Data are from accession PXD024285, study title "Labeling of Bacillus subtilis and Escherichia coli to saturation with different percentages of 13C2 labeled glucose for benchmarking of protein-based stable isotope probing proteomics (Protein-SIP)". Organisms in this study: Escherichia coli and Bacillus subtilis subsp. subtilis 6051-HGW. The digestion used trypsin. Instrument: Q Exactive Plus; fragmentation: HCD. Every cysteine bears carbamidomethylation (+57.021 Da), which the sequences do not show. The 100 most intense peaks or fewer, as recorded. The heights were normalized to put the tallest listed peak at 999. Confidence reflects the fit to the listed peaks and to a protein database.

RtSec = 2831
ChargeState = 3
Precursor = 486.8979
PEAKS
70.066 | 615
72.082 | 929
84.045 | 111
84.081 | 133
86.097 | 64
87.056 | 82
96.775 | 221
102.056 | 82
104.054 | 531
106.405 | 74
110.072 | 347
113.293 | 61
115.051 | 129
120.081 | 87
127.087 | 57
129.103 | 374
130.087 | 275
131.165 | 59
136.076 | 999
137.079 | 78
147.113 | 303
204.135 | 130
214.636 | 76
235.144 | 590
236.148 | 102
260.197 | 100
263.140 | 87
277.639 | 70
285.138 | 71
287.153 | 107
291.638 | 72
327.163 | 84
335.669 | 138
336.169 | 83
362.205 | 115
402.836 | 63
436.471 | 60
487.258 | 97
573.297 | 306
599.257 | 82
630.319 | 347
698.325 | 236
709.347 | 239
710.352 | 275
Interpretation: GGEFHAVMGPNGTGK
ID confidence: confident
Modified residues: none | Precursor mass error: -0.2 ppm | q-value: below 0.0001 | Protein's organism: Bacillus subtilis | Order taken from the database: E3-A6, P10-N11, G12-T13
What each peak is:
  147.11 y1
  204.14 y2
  362.21 y4
  573.30 y6
  287.15 y6²⁺
  630.32 y7
  115.05 b2
  599.26 b6
  698.33 b7
  129.10 y1-H2O
  130.09 y1-NH3
  87.06 a2
  70.07 imm(P)
  72.08 imm(V)
  84.05 imm(E-H2O)
  84.08 imm(K-NH3)
  102.06 imm(E)
  104.05 imm(M)
  110.07 imm(H)
  120.08 imm(F)